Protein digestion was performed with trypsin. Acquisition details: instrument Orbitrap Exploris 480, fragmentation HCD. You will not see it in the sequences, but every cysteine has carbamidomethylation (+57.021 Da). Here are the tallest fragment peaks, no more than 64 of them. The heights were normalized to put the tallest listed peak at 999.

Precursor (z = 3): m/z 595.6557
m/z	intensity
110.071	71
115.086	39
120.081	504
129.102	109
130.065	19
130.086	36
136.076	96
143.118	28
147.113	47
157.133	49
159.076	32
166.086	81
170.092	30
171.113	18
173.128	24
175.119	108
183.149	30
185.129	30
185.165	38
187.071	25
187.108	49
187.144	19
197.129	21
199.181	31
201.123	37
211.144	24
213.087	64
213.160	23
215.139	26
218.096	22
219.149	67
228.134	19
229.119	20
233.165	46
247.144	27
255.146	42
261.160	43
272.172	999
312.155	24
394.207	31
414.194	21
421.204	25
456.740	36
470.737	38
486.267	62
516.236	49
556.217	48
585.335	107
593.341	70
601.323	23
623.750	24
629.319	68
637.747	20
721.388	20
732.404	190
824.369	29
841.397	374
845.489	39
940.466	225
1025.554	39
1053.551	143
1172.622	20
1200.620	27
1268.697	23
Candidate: NMNRIPDVLFVVDPR (confidence 0.99)
Chemical formula: C79H129N23O22S | Precursor mass error: +2.8 ppm | Cleavages seen: 9 of 14 | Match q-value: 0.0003 | Neutral mass: 1783.945 Da
Annotated peaks: 272.172 y2 | 120.081 imm(F) | 841.397 b7 | 940.466 b8 | 732.404 y6 | 1053.551 b9 | 175.119 y1 | 585.335 y5 | 629.319 b5 | 219.149 internal FV-CO | 213.087 internal PD | 486.267 y4 | 516.236 b4 | 233.165 internal LF-CO | 261.160 internal LF | 255.146 y2-NH3 | 845.489 y7 | 1025.554 a9 | 185.165 internal VL-CO | 470.737 b8²⁺ | 183.149 internal IP-CO | 824.369 b7-NH3 | 247.144 internal FV | 1200.620 b10 | 421.204 b7²⁺ | 312.155 internal PDV | 211.144 internal IP | 601.323 a5 | 213.160 internal VL | 218.096 a2 | 1172.622 a10